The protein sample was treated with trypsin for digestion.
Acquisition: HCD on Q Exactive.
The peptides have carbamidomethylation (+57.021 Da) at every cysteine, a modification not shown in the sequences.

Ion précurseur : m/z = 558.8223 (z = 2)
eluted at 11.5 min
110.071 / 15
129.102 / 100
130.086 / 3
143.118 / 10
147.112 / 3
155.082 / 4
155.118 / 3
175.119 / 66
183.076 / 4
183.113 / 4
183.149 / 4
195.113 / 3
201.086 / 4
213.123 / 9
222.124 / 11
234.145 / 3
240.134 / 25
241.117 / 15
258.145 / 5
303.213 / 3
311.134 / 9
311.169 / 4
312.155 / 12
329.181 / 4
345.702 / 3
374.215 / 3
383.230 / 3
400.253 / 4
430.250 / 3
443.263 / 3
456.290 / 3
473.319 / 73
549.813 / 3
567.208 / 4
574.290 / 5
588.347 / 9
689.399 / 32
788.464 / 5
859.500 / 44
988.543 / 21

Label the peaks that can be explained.
175.119 y1 | 303.213 y2 | 473.319 y4 | 588.347 y5 | 689.399 y6 | 788.464 y7 | 859.500 y8 | 430.250 y8²⁺ | 988.543 y9 | 258.145 b2 | 329.181 b3 | 456.290 y4-NH3 | 240.134 b2-H2O | 241.117 b2-NH3 | 311.169 b3-H2O | 312.155 b3-NH3 | 549.813 precursor-H2O²⁺ | 183.076 int. EA-H2O | 201.086 int. EA

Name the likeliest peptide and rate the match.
{"KEAVTDGLKR": "99%"}

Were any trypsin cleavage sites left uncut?
2: after K1 and K9.